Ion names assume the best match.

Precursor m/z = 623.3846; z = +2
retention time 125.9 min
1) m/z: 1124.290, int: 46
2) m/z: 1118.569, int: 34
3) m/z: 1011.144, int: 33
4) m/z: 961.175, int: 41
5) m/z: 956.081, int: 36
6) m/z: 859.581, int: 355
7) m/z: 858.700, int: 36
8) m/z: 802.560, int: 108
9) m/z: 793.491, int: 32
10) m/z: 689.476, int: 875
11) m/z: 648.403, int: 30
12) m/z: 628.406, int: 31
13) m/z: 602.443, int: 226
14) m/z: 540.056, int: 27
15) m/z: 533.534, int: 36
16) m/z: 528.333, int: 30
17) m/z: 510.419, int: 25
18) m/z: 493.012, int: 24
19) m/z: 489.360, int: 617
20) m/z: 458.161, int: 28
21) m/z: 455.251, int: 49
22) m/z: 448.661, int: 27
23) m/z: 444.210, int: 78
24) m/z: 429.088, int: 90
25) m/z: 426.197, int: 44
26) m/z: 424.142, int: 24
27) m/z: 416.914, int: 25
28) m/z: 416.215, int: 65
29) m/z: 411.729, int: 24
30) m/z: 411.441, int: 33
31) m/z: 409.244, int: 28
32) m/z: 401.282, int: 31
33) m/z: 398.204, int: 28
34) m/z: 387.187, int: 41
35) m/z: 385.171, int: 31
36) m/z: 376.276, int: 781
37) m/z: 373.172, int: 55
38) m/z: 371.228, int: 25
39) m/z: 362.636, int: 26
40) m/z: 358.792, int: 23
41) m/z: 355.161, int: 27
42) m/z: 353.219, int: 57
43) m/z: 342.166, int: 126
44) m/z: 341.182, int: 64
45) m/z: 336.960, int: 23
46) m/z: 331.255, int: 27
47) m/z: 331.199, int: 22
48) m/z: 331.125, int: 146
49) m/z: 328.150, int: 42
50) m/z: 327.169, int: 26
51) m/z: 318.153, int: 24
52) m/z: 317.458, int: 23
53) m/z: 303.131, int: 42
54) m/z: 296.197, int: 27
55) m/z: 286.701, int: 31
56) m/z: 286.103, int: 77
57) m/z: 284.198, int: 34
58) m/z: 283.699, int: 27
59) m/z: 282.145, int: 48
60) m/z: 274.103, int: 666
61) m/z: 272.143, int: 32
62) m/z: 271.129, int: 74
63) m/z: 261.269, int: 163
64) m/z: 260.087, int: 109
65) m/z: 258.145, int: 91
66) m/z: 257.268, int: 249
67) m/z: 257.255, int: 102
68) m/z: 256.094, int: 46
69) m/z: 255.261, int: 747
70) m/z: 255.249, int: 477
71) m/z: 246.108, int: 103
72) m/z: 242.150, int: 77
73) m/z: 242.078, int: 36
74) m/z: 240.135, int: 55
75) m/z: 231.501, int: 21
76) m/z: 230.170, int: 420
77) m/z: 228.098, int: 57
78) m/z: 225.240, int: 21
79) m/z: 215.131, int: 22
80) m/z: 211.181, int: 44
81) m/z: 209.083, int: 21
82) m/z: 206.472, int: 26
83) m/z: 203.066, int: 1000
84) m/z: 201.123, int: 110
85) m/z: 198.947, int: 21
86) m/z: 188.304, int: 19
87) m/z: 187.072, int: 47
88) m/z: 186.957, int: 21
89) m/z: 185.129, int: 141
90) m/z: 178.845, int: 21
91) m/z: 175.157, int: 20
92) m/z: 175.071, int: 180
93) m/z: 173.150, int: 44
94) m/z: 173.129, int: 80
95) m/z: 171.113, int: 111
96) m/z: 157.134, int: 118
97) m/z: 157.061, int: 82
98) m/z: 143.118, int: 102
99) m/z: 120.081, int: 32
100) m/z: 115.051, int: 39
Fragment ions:
376.276: y1
489.360: y2
602.443: y3
689.476: y4
802.560: y5
859.581: y6
203.066: b2
274.103: b3
387.187: b4
444.210: b5
256.094: b3-H2O
426.197: b5-H2O
175.071: a2
246.108: a3
416.215: a5
143.118: int(LG-CO)
157.134: int(AL-CO)
171.113: int(LG)
173.129: int(IS-CO)
185.129: int(AL)
187.072: int(DA)
201.123: int(IS)
240.135: int(GIS-H2O)
242.150: int(ALG)
258.145: int(GIS)
284.198: int(LGI)
371.228: int(LGIS)
230.170: whole tag
Rank 1: SDALGISLIK(+229.16) (0.99)
Mods: a TMT 6/10/11-plex tag on K10; Elemental formula: C53[13C]4H101N12[15N]O17; Calculated mass: 1244.7543 Da; Error: +0.3 ppm; Bonds covered: 8 of 9; From protein: Glycerol-3-phosphate dehydrogenase [NAD(+)] (A0A3Q2EBD1); Protein positions: 112-121; Precursor neutral mass: 1244.755 Da; Residues whose order the peaks leave open: S1-D2

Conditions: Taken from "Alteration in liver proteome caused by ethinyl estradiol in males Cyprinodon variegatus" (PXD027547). Source organism: Cyprinodon variegatus. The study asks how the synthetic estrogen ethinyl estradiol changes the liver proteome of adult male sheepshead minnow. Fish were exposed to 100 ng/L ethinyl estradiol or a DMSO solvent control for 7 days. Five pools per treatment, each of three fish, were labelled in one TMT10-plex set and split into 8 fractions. The protease used was trypsin. Acquired on LTQ Orbitrap Elite.